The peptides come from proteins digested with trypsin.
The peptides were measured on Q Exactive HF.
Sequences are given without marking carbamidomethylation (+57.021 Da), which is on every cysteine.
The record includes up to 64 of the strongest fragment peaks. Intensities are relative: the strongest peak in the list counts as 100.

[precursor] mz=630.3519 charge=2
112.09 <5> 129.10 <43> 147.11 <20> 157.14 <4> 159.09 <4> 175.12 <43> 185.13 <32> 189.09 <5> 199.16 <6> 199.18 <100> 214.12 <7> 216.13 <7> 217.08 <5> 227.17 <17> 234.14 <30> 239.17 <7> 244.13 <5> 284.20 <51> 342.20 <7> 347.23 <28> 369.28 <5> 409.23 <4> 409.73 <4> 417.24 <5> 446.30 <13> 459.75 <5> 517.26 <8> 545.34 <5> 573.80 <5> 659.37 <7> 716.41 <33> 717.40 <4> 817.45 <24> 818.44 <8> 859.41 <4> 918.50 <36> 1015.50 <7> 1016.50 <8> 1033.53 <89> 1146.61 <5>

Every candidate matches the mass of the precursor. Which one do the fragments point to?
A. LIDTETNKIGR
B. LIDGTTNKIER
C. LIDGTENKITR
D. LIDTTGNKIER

Answer D: LIDTTGNKIER. Matched fragment ions of the b and y series: 11 for A, 12 for B, 9 for C and 15 for D.

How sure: high, 99%
Fragment assignments: [(112.09, "immonium R-NH3"), (175.12, "y1"), (189.09, "int DT-CO"), (199.18, "a2"), (217.08, "int DT"), (227.17, "b2"), (342.20, "b3"), (409.23, "y7++"), (417.24, "y3"), (459.75, "y8++"), (517.26, "y9++"), (545.34, "y4"), (573.80, "y10++"), (659.37, "y5"), (716.41, "y6"), (817.45, "y7"), (918.50, "y8"), (1015.50, "y9-H2O"), (1016.50, "y9-NH3"), (1033.53, "y9"), (1146.61, "y10")]